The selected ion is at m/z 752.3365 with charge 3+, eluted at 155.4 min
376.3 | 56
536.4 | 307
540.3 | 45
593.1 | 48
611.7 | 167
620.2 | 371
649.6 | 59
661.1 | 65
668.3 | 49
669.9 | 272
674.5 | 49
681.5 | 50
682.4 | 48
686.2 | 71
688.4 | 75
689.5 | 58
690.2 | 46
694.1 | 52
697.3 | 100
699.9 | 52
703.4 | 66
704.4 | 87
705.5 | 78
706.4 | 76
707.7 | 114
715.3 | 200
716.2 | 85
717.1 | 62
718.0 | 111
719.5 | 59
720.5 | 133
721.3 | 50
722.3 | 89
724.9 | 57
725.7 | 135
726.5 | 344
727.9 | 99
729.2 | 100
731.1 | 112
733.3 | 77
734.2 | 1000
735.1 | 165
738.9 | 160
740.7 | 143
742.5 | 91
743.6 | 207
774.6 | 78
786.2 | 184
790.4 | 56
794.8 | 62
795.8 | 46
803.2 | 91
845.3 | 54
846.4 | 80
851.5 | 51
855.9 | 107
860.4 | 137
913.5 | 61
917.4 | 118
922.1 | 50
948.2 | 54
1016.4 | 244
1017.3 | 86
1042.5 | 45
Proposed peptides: {"(ac)-EEEDSTALVC(cam)DNGSGLC(cam)K(tmt)": 0.99}
Mods: acetylation on the N-terminus, carbamidomethylation on C10, carbamidomethylation on C17 and a TMT 6/10/11-plex tag on K18 | Precursor mass error: -2.5 ppm | Matched intensity: 38% | Bond coverage: 11 of 17
Explained peaks:
376.3 → y1
536.4 → y2
620.2 → y9++
649.6 → y3
669.9 → y10++
688.4 → y4-H2O
703.4 → b12++
715.3 → b6-H2O
716.2 → b6-H2O M+1
726.5 → y11++
733.3 → b6
786.2 → b7-H2O
855.9 → y14++
860.4 → b16++
913.5 → y15++
917.4 → b8
1016.4 → b9
1017.3 → b9 M+1
1042.5 → y17++

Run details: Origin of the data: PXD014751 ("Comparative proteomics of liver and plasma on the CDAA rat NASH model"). Organism: Rattus norvegicus. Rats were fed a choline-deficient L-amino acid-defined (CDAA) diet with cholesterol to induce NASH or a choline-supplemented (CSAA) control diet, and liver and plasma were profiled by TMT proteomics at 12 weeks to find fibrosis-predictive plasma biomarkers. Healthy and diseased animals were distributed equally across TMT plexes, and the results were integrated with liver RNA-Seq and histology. Recorded for this sample: strain: Han Wistar (RjHan:WI); time: 12 weeks on diet; diet: CDAA and CSAA animals mixed in one TMT plex. Protease used: trypsin. MS/MS on Orbitrap Fusion Lumos, fragmentation by CID. Low-resolution MS/MS; allow 0.5 m/z on fragment masses.